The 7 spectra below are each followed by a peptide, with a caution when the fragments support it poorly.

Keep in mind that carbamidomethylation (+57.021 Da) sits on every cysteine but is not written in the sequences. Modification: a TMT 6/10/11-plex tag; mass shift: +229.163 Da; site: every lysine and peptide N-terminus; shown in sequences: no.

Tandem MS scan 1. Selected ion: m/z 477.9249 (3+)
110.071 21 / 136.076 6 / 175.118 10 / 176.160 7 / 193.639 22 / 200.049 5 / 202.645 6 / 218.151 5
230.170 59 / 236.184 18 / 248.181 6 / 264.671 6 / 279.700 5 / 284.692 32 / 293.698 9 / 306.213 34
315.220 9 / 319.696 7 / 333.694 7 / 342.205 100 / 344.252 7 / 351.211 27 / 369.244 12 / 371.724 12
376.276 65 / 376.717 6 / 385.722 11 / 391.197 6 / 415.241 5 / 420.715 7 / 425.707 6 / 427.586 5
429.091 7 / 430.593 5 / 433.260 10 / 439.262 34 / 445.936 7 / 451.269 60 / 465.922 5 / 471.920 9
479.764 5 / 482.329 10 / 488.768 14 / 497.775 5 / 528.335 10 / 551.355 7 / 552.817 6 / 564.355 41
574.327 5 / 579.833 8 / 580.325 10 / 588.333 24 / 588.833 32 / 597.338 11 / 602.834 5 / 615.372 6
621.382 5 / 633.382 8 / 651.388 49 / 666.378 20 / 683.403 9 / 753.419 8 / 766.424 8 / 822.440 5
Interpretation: RLS[Phospho]DSSTK - secure
Monoisotopic mass: 1430.7536 Da | Intensity explained: 44%
Fragment annotation:
y_1: 376.276
y_3: 564.355
y_4: 651.388
b_1++: 193.639
b_4++: 391.197
y_4-H2O: 633.382
b_2-NH3: 482.329
b_3-H3PO4++: 284.692
b_4-H3PO4: 683.403
b_4-H3PO4++: 342.205
b_5-H3PO4++: 385.722
b_5-H2O++: 425.707
b_7-H3PO4++: 479.764
p-H2O+++: 471.920
whole tag: 230.170

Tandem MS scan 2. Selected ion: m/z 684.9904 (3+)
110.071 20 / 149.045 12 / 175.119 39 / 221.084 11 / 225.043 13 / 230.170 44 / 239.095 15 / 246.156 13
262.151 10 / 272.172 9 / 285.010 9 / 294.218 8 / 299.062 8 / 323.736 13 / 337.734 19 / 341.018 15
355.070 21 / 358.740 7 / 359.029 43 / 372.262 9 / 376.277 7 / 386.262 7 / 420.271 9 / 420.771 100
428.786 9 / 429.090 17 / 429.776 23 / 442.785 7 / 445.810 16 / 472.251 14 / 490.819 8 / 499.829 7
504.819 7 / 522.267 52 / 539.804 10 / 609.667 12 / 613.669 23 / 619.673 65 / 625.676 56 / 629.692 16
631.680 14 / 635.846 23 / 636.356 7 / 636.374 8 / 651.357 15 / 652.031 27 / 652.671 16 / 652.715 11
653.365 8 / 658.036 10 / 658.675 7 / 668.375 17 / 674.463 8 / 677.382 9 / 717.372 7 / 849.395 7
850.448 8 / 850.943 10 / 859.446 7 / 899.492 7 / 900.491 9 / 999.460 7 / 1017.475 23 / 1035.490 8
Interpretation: KSPS[Phospho]PAGGGSS[Phospho]PYSR - favoured; alternatively KSPS[Phospho]PAGGGS[Phospho]SPYSR - outside chance
Fragment annotation (first sequence):
y_1: 175.119
y_2: 262.151
y_4: 522.267
b_1++: 294.218
b_2: 674.463
b_2++: 337.734
b_3++: 386.262
y_11-H3PO4: 1017.475
b_4-H3PO4++: 420.771
b_6-H3PO4++: 504.819
whole tag: 230.170

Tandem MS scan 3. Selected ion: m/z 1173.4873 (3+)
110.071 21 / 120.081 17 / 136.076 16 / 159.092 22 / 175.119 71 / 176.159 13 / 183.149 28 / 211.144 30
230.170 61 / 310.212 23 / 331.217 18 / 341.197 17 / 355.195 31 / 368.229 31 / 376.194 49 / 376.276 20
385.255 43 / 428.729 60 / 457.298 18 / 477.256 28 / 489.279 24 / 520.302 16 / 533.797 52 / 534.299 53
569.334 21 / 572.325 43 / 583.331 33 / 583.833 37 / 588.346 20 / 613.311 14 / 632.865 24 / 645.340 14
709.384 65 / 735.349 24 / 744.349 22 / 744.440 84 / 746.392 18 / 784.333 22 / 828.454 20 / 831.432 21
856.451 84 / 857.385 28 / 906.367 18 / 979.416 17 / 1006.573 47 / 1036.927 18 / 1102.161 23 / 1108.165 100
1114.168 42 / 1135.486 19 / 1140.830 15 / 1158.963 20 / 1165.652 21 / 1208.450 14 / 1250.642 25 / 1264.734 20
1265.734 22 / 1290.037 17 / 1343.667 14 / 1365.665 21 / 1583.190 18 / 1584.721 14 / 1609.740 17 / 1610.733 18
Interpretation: TNEAT[Phospho]AGGS[Phospho]RSEDEDEDDEDYVPYVPLR - uncertain; alternatively TNEAT[Phospho]AGGSRS[Phospho]EDEDEDDEDYVPYVPLR - outside chance; alternatively TNEATAGGS[Phospho]RS[Phospho]EDEDEDDEDYVPYVPLR - outside chance
Fragment annotation (first sequence):
y_1: 175.119
y_3: 385.255
y_6: 744.440
y_8: 1006.573
y_10: 1250.642
y_11: 1365.665
y_13: 1609.740
b_1: 331.217
b_4: 645.340
y_3-NH3: 368.229
b_13-H3PO4++: 784.333
b_15-H3PO4++: 906.367
p-H3PO4+++: 1140.830
internal-VPL: 310.212
imm(Y): 136.076
whole tag: 230.170
y_13 iso1: 1610.733

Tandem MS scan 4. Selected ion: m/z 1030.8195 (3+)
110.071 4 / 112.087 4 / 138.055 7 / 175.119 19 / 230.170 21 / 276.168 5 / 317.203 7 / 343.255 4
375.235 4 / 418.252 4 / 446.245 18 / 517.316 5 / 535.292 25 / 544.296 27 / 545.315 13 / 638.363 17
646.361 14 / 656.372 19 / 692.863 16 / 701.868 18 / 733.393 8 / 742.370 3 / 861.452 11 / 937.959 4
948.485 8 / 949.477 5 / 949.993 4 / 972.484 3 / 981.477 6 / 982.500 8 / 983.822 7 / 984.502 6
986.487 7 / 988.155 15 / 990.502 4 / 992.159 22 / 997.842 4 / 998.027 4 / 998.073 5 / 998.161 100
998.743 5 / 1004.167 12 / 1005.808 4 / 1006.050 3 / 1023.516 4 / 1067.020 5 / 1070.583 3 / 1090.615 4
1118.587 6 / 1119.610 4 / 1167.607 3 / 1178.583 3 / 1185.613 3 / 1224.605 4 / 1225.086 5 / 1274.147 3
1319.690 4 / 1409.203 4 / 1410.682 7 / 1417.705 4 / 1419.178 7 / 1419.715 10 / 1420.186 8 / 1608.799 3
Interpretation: SEVTSQSGLSNSSDSLDSS[Phospho]TRPPSVTR - outside chance; alternatively SEVTSQSGLSNS[Phospho]SDSLDSSTRPPSVTR - outside chance; alternatively SEVTSQSGLSNSS[Phospho]DSLDSSTRPPSVTR - outside chance; alternatively SEVTSQSGLSNSSDSLDS[Phospho]STRPPSVTR - outside chance
Fragment annotation (first sequence):
y_1: 175.119
y_2: 276.168
y_3: 375.235
y_6: 656.372
b_1: 317.203
b_2: 446.245
b_3: 545.315
b_4: 646.361
b_5: 733.393
b_6: 861.452
b_7: 948.485
b_9: 1118.587
y_6-H2O: 638.363
y_10-H3PO4++: 535.292
y_13-H3PO4++: 692.863
a_2: 418.252
a_3: 517.316
p-H3PO4+++: 998.161
imm(R-NH3): 112.087
whole tag: 230.170

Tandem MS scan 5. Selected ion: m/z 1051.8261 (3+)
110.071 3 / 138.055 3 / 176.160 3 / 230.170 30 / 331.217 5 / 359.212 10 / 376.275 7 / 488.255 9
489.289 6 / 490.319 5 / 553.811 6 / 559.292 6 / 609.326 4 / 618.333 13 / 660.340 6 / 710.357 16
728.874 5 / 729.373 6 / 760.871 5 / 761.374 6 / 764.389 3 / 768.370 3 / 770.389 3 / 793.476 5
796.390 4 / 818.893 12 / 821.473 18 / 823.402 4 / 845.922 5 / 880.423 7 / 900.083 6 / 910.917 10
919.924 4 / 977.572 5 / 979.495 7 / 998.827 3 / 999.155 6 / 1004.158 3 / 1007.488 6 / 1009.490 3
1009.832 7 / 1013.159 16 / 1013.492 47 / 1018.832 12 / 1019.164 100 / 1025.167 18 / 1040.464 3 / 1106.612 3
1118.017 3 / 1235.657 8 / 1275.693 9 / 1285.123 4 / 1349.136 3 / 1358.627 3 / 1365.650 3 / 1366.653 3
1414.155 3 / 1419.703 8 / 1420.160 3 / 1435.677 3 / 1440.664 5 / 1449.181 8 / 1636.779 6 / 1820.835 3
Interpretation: EEATYGVWAERDS[Phospho]DEERPSFGGK - secure
Monoisotopic mass: 3152.4494 Da | Intensity explained: 61%
Fragment annotation:
y_1: 376.275
y_3: 490.319
y_6: 821.473
y_7: 977.572
y_7++: 489.289
y_8: 1106.612
y_8++: 553.811
y_9: 1235.657
y_9++: 618.333
b_1: 359.212
b_2: 488.255
b_3: 559.292
b_4: 660.340
b_5: 823.402
b_6: 880.423
b_7: 979.495
b_10: 1365.650
b_11++: 761.374
b_12: 1636.779
b_12++: 818.893
y_9-H2O++: 609.326
y_11-H3PO4: 1419.703
y_11-H3PO4++: 710.357
y_13-H3PO4++: 845.922
y_22-H3PO4++: 1349.136
b_14-H3PO4: 1820.835
b_14-H3PO4++: 910.917
b_17-H3PO4++: 1118.017
a_1: 331.217
p-H3PO4+++: 1019.164
whole tag: 230.170
b_10 iso1: 1366.653

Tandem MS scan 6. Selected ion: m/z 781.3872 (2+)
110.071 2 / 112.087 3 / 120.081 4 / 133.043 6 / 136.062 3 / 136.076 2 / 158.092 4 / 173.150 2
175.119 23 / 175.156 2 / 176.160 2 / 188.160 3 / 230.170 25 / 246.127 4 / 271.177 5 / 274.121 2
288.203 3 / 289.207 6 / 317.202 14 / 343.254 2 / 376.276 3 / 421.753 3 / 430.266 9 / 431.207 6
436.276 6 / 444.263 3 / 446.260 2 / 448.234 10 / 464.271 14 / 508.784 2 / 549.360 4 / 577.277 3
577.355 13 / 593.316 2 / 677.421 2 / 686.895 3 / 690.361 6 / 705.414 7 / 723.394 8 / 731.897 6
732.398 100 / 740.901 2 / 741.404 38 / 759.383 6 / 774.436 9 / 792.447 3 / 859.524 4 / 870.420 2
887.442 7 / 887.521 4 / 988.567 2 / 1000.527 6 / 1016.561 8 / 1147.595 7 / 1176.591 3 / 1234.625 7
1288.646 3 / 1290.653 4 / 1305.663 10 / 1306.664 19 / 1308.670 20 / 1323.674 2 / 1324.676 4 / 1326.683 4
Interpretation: SFLQS[Phospho]LECLR - secure
Monoisotopic mass: 1560.7574 Da | Intensity explained: 64%
Fragment annotation:
y_1: 175.119
y_2: 288.203
y_3: 448.234
y_4: 577.277
y_5: 690.361
b_1: 317.202
b_2: 464.271
b_3: 577.355
b_4: 705.414
y_1-NH3: 158.092
y_2-NH3: 271.177
y_3-NH3: 431.207
y_6-H3PO4: 759.383
y_7-H3PO4: 887.442
y_8-H3PO4: 1000.527
y_9-H3PO4: 1147.595
b_2-H2O: 446.260
b_5-H3PO4: 774.436
b_6-H3PO4: 887.521
b_7-H3PO4: 1016.561
b_8-H3PO4: 1176.591
a_1: 289.207
a_2: 436.276
a_3: 549.360
a_4: 677.421
p-H3PO4++: 732.398
internal-CL-CO: 246.127
internal-CL: 274.121
imm(R-NH3): 112.087
imm(F): 120.081
imm(C(cam)): 133.043
whole tag: 230.170

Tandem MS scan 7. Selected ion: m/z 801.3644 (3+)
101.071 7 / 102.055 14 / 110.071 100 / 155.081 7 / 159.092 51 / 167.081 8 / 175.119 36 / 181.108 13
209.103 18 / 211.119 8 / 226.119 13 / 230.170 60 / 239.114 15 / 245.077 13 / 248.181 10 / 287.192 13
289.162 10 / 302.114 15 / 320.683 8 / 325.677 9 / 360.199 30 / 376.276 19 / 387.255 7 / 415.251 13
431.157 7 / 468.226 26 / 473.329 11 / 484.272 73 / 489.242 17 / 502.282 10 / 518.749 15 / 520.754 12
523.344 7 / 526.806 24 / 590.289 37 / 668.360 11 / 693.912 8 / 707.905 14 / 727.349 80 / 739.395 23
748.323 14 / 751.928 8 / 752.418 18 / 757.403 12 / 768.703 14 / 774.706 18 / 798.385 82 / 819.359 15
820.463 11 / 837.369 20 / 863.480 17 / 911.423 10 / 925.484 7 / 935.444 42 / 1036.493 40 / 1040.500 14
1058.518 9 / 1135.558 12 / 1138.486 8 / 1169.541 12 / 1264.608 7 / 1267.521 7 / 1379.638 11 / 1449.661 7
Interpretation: GQS[Phospho]PSAWDEVTHAHTEAGGR - secure
Monoisotopic mass: 2401.0651 Da | Intensity explained: 78%
Fragment annotation:
y_1: 175.119
y_3: 289.162
y_4: 360.199
y_5: 489.242
y_6: 590.289
y_7: 727.349
y_8: 798.385
y_9: 935.444
y_9++: 468.226
y_10: 1036.493
y_10++: 518.749
y_11: 1135.558
y_12: 1264.608
y_13: 1379.638
b_1: 287.192
b_2: 415.251
b_6: 837.369
b_8: 1138.486
b_9: 1267.521
b_3-H3PO4: 484.272
b_5-H3PO4: 668.360
b_5-H2O: 748.323
b_6-H3PO4: 739.395
b_6-H2O: 819.359
b_8-H3PO4: 1040.500
b_9-H3PO4: 1169.541
a_2: 387.255
p-H3PO4+++: 768.703
internal-HA-CO: 181.108
internal-HA: 209.103
internal-TH-CO: 211.119
internal-TH: 239.114
internal-DE: 245.077
internal-WD: 302.114
internal-WDE: 431.157
imm(Q): 101.071
imm(E): 102.055
imm(H): 110.071
imm(W): 159.092
whole tag: 230.170

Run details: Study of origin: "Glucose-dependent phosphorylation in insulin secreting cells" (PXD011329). Source species: Rattus norvegicus. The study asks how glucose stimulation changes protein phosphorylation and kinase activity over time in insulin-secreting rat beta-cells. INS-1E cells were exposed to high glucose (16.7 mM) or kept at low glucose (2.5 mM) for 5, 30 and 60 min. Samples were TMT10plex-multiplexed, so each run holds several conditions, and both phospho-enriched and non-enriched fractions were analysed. Enzyme: trypsin. Mass spectrometer: LTQ Orbitrap Elite.